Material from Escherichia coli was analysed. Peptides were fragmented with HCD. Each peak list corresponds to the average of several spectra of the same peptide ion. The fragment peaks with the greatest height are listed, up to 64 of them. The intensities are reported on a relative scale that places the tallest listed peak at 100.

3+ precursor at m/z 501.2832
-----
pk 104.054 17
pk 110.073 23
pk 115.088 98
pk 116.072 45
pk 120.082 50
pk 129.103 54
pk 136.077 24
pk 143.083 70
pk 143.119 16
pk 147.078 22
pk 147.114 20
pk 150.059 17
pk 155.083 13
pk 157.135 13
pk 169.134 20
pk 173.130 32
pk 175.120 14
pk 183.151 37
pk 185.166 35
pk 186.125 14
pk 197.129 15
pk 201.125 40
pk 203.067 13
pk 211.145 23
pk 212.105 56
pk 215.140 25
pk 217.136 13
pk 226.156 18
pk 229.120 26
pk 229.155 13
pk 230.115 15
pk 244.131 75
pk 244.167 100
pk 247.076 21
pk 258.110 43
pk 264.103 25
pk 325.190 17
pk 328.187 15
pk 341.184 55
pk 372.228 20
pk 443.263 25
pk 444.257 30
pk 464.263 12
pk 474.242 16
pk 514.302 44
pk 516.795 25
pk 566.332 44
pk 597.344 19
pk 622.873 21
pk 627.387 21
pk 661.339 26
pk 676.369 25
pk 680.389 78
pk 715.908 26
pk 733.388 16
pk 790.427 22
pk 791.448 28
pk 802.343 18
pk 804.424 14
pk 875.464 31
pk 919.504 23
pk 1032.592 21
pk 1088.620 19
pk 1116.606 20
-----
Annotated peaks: 325.190 y7++; 791.448 y9; 919.504 y10; 1032.592 y11; 516.795 y11++; 566.332 y12++; 622.873 y13++; 680.389 y14++; 715.908 y15++; 143.083 b2; 258.110 b3; 115.088 a2; 230.115 a3; 328.187 internal-DIV
Assignment: AADIVLQAAIAAGAPK with a sodium ion in place of a proton (+21.982 Da); the site is not settled
Estimated probability: 99%
Alternatives: none
Taxon: Escherichia coli